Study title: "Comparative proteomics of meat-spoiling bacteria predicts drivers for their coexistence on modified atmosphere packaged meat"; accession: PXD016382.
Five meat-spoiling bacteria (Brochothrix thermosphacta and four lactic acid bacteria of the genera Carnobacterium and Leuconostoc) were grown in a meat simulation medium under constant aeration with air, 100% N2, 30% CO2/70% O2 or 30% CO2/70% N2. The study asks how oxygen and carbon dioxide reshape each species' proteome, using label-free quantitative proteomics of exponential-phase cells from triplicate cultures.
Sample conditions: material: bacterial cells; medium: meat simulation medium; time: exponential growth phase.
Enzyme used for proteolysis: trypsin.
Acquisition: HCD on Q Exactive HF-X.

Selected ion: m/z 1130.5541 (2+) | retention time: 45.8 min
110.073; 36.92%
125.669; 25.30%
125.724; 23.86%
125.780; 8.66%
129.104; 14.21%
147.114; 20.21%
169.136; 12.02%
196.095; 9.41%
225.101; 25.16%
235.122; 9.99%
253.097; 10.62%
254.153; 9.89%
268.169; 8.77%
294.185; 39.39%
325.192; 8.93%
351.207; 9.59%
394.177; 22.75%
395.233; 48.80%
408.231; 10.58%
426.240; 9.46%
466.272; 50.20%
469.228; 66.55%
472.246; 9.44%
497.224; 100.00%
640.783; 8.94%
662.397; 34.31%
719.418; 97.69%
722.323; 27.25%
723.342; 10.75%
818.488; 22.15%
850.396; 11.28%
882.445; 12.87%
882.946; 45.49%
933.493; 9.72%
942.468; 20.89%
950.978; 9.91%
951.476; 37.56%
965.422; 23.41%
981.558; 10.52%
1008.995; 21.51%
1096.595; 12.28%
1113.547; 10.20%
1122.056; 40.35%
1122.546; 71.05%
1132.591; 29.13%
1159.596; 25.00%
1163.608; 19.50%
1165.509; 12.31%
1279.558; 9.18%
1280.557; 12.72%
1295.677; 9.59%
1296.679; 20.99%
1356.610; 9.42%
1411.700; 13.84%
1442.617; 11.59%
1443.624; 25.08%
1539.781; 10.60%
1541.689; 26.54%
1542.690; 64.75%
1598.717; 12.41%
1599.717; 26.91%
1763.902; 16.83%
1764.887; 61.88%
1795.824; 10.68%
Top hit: MIDHPQQDAENYVGPVATFK [99%]
Mods: none; Formula: C100H150N26O32S; Explained intensity: 51%; Bond coverage: 13 of 19; Neutral mass: 2259.094 Da
Interpreted peaks:
497.224 b4
719.418 y7
469.228 a4
466.272 y4
395.233 y3
294.185 y2
110.073 imm(H)
662.397 y6
1541.689 b13
225.101 DH-CO internal
965.422 b8
818.488 y8
942.468 y17-NH3++
147.114 y1
129.104 y1-H2O
882.445 y16++
1280.557 b11 isotope
1598.717 b14
1165.509 b10
1442.617 b12
850.396 b7
253.097 DH internal
981.558 y9
235.122 HP internal
950.978 y17++
254.153 VGP internal
1295.677 y12
1279.558 b11
325.192 GPVA internal
268.169 PVA internal